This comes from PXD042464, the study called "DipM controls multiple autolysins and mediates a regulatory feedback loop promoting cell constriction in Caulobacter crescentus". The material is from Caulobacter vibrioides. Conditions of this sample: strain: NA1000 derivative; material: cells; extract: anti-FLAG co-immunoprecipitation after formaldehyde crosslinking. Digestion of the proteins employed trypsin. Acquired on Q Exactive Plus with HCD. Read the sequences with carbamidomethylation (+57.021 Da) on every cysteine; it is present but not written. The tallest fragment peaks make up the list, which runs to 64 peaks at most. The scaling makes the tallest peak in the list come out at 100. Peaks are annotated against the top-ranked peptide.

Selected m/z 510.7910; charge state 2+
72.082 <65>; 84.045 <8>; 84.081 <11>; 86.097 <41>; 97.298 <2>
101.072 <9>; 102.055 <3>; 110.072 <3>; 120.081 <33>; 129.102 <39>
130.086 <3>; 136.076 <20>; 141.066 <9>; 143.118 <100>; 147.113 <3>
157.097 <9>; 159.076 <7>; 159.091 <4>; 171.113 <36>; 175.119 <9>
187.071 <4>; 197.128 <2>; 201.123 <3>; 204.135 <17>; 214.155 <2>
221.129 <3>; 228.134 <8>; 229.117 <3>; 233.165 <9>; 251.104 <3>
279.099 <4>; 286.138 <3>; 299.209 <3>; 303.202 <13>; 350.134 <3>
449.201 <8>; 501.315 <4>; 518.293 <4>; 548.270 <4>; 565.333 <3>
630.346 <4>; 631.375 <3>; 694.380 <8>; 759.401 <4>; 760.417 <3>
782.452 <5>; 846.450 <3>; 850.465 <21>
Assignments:
147.113  y1 +K
204.135  y2 +G
303.202  y3 +V
565.333  y5 +YV
694.380  y6 +E
850.465  y8 +GV
171.113  b2 +AV
228.134  b3 +G
129.102  y1-H2O
130.086  y1-NH3
143.118  a2
157.097  VG internal
201.123  VE-CO internal
229.117  VE internal
286.138  GVE internal
449.201  GVEY internal
72.082  immonium V
84.045  immonium E-H2O
84.081  immonium K-NH3
102.055  immonium E
136.076  immonium Y
Sequences that fit:
1) AVGVEYVVGK [0.99]
Calculated mass: 1019.5651 Da
Mass error: +2.3 ppm
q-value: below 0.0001
Observed mass: 1019.567 Da